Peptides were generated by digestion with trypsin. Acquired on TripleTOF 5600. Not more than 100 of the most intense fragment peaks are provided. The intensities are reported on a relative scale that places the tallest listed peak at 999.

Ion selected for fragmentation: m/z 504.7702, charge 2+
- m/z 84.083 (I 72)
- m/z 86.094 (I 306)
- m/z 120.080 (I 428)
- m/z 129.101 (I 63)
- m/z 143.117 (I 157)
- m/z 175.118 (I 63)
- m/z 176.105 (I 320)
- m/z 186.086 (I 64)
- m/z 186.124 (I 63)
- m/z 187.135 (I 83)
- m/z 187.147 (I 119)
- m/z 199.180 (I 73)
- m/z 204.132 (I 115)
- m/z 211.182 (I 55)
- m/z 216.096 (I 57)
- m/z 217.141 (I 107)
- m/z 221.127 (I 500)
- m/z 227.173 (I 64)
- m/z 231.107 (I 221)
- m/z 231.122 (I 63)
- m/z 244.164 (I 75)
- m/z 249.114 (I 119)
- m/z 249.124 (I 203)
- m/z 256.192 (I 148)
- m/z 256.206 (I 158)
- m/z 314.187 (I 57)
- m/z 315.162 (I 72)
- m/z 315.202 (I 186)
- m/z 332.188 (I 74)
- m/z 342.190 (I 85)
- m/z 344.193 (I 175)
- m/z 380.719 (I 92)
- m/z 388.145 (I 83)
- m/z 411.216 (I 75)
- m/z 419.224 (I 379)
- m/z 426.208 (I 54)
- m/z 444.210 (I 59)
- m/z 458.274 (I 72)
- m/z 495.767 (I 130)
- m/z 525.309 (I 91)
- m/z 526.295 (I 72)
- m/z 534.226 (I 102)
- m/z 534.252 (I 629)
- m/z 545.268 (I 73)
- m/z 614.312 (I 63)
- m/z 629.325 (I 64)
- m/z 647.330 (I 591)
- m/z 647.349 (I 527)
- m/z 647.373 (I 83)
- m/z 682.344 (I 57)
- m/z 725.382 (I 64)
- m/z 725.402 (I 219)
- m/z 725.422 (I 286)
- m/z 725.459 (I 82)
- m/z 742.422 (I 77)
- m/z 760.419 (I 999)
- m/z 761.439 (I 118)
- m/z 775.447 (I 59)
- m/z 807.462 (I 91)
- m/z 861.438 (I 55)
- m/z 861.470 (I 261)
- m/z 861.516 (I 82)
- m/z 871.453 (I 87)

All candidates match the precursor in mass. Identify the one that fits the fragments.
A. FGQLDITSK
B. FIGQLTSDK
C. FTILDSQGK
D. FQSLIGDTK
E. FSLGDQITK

C = FTILDSQGK. Number of matched b and y ions: 1 for A, 1 for B, 9 for C, 1 for D and 1 for E.

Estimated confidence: 99%
Assigned peaks:
ion	m/z
immonium L/I	86.094
immonium F	120.080
y1-H2O+	129.101
internal QG	186.086
y2-H2O+	186.124
internal IL-CO	199.180
y2+	204.132
internal SQ	216.096
a2+	221.127
internal IL	227.173
b2+	249.124
y3-NH3+	315.162
y3+	332.188
b3-H2O+	344.193
y7++	380.719
internal DSQG	388.145
y4+	419.224
internal LDSQ	444.210
p-H2O++	495.767
y5+	534.252
y6-H2O+	629.325
y6+	647.330
y7-H2O+	742.422
y7+	760.419
y8+	861.470